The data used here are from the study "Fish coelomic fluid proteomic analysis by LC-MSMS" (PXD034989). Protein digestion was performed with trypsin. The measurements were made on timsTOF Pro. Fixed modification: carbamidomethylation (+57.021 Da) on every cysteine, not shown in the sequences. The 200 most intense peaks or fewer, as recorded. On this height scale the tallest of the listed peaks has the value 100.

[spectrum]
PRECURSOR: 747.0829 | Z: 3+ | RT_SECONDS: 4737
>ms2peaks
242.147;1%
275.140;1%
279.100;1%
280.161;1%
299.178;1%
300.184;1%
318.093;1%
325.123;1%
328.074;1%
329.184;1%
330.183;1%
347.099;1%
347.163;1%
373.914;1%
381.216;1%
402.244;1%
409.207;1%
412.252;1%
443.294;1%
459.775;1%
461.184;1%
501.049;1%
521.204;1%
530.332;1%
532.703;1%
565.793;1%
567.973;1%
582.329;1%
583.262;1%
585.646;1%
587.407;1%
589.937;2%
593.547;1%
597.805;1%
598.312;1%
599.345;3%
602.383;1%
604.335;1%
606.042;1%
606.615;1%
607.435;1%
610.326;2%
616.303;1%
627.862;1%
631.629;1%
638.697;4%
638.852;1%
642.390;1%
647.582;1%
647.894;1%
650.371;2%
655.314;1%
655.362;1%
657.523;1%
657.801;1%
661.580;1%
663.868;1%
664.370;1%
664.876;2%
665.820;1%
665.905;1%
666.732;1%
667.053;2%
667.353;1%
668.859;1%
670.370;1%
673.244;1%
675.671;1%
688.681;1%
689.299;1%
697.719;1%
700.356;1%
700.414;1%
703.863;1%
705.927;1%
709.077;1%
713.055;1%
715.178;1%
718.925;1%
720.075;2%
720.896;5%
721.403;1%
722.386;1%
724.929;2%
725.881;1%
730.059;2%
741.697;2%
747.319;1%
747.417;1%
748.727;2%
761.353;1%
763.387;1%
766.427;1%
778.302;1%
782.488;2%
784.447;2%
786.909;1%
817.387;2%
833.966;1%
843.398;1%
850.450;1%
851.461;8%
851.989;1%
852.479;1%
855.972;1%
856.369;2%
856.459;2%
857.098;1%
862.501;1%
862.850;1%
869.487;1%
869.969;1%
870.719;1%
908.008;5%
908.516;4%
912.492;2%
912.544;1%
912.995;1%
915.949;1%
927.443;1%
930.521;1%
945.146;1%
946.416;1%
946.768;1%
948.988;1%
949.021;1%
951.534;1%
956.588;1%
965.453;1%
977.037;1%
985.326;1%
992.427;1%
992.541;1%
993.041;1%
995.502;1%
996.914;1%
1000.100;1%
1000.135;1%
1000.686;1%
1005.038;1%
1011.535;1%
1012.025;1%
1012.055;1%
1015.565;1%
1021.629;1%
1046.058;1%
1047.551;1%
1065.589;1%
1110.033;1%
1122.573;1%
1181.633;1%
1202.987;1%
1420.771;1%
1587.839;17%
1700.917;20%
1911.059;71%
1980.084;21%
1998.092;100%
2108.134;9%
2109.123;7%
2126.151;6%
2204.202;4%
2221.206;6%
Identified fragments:
242.147 → b2
329.184 → b3
402.244 → y3
409.207 → b4-NH3
412.252 → internal-AILN
599.345 → y10++
655.362 → y11-NH3++
663.868 → y11++
720.896 → y12++
721.403 → y12++ iso1
782.488 → y7
1587.839 → y13
1700.917 → y14
1911.059 → y16
1980.084 → y17-H2O
1998.092 → y17
2108.134 → y18-H2O
2109.123 → y18-H2O iso1
2126.151 → y18
Candidates: {"LQSPLLFNECVRPVAILNR": 0.99}
Modified residues: only the fixed ones
Formula: C100H167N29O27S
Calculated mass: 2238.2307 Da
Error: -1.7 ppm
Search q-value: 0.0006
Neutral mass: 2238.227 Da